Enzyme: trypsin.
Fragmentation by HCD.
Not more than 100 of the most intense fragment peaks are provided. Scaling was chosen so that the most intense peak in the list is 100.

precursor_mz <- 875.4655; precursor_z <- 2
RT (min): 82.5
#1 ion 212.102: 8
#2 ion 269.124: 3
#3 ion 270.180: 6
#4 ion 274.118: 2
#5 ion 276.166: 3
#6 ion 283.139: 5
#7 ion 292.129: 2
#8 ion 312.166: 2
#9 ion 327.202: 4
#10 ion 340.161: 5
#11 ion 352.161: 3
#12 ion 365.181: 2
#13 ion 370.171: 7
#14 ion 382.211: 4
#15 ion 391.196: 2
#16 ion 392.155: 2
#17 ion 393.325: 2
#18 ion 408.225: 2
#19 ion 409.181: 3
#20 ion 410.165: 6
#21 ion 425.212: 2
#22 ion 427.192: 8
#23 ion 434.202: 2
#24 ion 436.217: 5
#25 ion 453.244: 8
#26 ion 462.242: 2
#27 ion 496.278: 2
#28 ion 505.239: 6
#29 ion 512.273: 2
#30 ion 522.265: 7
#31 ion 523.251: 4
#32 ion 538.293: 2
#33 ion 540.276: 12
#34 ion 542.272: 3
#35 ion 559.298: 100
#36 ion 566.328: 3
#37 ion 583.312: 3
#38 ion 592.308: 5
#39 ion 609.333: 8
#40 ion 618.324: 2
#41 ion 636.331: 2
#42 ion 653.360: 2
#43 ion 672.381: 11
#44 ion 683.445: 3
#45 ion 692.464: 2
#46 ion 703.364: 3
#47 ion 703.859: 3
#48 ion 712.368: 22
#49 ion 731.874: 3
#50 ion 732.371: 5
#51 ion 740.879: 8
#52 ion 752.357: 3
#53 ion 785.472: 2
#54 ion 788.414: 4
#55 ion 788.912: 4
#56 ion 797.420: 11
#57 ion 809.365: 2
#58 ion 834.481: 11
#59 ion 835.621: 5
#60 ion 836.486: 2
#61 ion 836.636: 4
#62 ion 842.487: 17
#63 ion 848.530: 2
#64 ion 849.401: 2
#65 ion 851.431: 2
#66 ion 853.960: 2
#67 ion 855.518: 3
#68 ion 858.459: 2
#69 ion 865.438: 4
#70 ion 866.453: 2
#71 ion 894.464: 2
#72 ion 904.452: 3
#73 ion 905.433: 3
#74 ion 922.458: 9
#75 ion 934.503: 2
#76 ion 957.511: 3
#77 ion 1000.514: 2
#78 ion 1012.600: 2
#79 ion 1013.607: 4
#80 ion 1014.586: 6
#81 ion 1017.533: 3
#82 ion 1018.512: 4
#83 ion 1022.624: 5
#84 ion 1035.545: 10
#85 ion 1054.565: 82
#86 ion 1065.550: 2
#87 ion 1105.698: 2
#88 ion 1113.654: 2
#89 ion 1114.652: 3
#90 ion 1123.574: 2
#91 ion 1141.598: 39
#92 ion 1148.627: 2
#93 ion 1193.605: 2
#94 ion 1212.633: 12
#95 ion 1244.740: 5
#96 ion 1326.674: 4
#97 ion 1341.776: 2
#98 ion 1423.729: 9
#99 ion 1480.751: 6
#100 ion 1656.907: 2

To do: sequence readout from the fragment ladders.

Precursor: m/z 875.4655; charge: 2+; neutral mass: 1748.916 Da.

y series, read from the C-terminus, beginning at water plus a proton (19.018):
y2 276.166: +257.148 = a gap, perhaps E + K, or R + T
y3 462.242: +186.076 = W
y4 559.298: +97.056 = P
y5 672.381: +113.083 = L/I
y6 785.472: +113.091 = L/I
y7 842.487: +57.015 = G
y8 957.511: +115.024 = D
y9 1054.565: +97.054 = P
y10 1141.598: +87.033 = S
y11 1212.633: +71.035 = A
y12 1326.674: +114.041 = N
y13 1423.729: +97.055 = P
y14 1480.751: +57.022 = G
Whole peptide (MH+) minus the last y ion: 269.17 = a gap, perhaps L/I + R

The b series goes from the N-terminus, and its starting value is a proton (1.007):
b2 270.180: +269.173 = a gap, perhaps L/I + R
b3 327.202: +57.022 = G
b5 538.293: +211.091 = a gap, perhaps N + P
b6 609.333: +71.040 = A

Combined: [269.173]GPNASPDGLLPW[257.148]. These steps give only the mass of each gap. Leu and Ile weigh the same, so both are written L.

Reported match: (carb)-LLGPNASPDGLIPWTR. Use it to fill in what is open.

269.173: (carb)-LL, 269.174 by calculation
257.148: TR, 257.149 by calculation
Peptide mass: 1748.921 Da (calculated).

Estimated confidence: 99%
Peak labels: 276.17 y2 | 462.24 y3 | 559.30 y4 | 672.38 y5 | 785.47 y6 | 842.49 y7 | 957.51 y8 | 1054.57 y9 | 1141.60 y10 | 1212.63 y11 | 1326.67 y12 | 1423.73 y13 | 712.37 y13²⁺ | 1480.75 y14 | 740.88 y14²⁺ | 797.42 y15²⁺ | 270.18 b2 | 327.20 b3 | 538.29 b5 | 609.33 b6 | 542.27 y4-NH3 | 703.36 y13-H2O²⁺ | 703.86 y13-NH3²⁺ | 731.87 y14-H2O²⁺ | 732.37 y14-NH3²⁺ | 788.41 y15-H2O²⁺ | 788.91 y15-NH3²⁺ | 592.31 b6-NH3 | 866.45 precursor-H2O²⁺ | 212.10 int PN | 269.12 int GPN | 283.14 int PNA | 340.16 int GPNA | 370.17 int PNAS | 382.21 int LGPN | 496.28 int PDGLI